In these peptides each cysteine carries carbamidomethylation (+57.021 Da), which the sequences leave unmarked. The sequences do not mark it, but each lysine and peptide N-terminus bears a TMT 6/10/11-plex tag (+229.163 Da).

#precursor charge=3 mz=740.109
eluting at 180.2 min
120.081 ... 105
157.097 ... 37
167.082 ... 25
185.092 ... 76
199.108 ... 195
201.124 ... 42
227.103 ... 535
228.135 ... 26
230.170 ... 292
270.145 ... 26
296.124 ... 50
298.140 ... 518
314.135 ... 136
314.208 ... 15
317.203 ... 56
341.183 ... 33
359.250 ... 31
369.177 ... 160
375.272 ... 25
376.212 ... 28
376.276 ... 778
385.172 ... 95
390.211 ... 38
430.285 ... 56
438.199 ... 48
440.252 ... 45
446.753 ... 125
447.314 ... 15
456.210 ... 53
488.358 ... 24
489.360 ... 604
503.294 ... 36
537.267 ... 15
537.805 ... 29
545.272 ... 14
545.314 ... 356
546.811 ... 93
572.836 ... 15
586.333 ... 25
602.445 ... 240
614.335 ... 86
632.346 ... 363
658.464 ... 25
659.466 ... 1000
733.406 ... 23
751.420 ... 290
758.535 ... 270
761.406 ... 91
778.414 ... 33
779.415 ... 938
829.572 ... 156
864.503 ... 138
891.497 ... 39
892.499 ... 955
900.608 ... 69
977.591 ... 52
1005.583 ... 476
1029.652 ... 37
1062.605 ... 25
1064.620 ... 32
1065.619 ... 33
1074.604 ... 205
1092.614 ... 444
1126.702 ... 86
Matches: {"SLDSFLLSPEAAVGLLK": "almost certain, 99%"}
Elemental formula: C97[13C]8H174N20[15N]2O29; Theoretical neutral mass: 2217.3026 Da; Taxon: Homo sapiens; Measured neutral mass: 2217.305 Da
Fragment assignments:
120.081 ... 105 (imm. F)
157.097 ... 37 (int(VG))
167.082 ... 25 (int(SP-H2O))
185.092 ... 76 (int(SP))
199.108 ... 195 (int(PE-CO))
201.124 ... 42 (int(LS))
227.103 ... 535 (int(PE))
228.135 ... 26 (int(AVG))
230.170 ... 292 (cleaved tag)
270.145 ... 26 (?)
296.124 ... 50 (int(SPE-H2O))
298.140 ... 518 (int(PEA))
314.135 ... 136 (int(SPE))
314.208 ... 15 (int(LLS))
317.203 ... 56 (b1)
341.183 ... 33 (?)
359.250 ... 31 (y1-NH3)
369.177 ... 160 (int(PEAA))
375.272 ... 25 (?)
376.212 ... 28 (?)
376.276 ... 778 (y1)
385.172 ... 95 (int(SPEA))
390.211 ... 38 (?)
430.285 ... 56 (b2)
438.199 ... 48 (?)
440.252 ... 45 (?)
446.753 ... 125 (?)
447.314 ... 15 (?)
456.210 ... 53 (?)
488.358 ... 24 (?)
489.360 ... 604 (y2)
503.294 ... 36 (?)
537.267 ... 15 (?)
537.805 ... 29 (?)
545.272 ... 14 (?)
545.314 ... 356 (b3)
546.811 ... 93 (?)
572.836 ... 15 (?)
586.333 ... 25 (?)
602.445 ... 240 (y3)
614.335 ... 86 (b4-H2O)
632.346 ... 363 (b4)
658.464 ... 25 (?)
659.466 ... 1000 (y4)
733.406 ... 23 (?)
751.420 ... 290 (a5)
758.535 ... 270 (y5)
761.406 ... 91 (b5-H2O)
778.414 ... 33 (?)
779.415 ... 938 (b5)
829.572 ... 156 (y6)
864.503 ... 138 (a6)
891.497 ... 39 (?)
892.499 ... 955 (b6)
900.608 ... 69 (y7)
977.591 ... 52 (a7)
1005.583 ... 476 (b7)
1029.652 ... 37 (y8)
1062.605 ... 25 (?)
1064.620 ... 32 (a8)
1065.619 ... 33 (a8 isotope)
1074.604 ... 205 (b8-H2O)
1092.614 ... 444 (b8)
1126.702 ... 86 (y9)

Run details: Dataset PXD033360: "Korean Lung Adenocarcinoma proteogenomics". Organism(s): Homo sapiens. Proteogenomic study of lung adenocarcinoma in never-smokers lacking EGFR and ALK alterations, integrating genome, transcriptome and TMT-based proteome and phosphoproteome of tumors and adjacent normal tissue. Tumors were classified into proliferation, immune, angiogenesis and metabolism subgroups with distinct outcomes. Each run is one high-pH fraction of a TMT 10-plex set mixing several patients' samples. Experimental condition: material: lung tissue; clinical group: never-smoker lung adenocarcinoma without EGFR or ALK alteration; extract: tryptic peptides, high-pH reversed-phase fraction, global proteome; fraction: 19. Enzymatic digestion was performed using trypsin. For these measurements the instrument was Q Exactive and fragmentation was done by HCD.